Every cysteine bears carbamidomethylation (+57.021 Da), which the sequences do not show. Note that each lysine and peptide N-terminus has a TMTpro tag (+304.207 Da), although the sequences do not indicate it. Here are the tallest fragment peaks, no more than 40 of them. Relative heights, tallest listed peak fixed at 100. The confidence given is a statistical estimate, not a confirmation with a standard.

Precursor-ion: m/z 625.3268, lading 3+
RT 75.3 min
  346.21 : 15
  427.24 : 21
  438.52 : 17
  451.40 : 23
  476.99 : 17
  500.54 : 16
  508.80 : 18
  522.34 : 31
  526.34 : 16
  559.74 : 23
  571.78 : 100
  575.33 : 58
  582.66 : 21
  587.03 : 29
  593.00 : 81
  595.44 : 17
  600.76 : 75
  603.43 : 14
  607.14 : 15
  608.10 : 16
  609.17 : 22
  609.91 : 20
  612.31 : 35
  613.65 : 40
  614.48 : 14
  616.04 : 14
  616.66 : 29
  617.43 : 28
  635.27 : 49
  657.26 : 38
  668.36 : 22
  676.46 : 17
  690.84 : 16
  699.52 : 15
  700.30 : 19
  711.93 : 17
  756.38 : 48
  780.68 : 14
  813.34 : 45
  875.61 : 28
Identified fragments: y(3) = 427.24; y(4) = 526.34; y(5) = 657.26; y(6) = 756.38; y(7) = 813.34; y(8)++ = 500.54; b(6) = 875.61; b(8)++ = 559.74; b(7)-H2O++ = 522.34; a(4) = 676.46
Sequences that fit: {"LAQSNGWGVMVS(+27.99)HR": "85%", "anything else": "15%"}
Theoretical neutral mass: 1872.9589 Da; Intensity explained: 25%; Observed mass: 1872.959 Da

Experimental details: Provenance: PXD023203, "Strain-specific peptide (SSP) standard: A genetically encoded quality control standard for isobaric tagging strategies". Derived from Mus musculus. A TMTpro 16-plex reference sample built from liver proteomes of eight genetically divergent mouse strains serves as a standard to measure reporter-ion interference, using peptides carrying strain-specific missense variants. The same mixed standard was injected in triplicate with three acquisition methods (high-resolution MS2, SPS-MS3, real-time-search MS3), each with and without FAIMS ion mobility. Recorded for this sample: material: liver; mixed channels: liver from 8 mouse strains (129S1/SvImJ, A/J, C57BL/6J, CAST/EiJ, NOD/ShiLtJ, NZO/HlLtJ, PWK/PhJ, WSB/EiJ). Digest: trypsin. Mass spectrometer: Orbitrap Eclipse. Fragmentation method: CID. Fragments were measured at unit resolution, so match them within 0.5 m/z.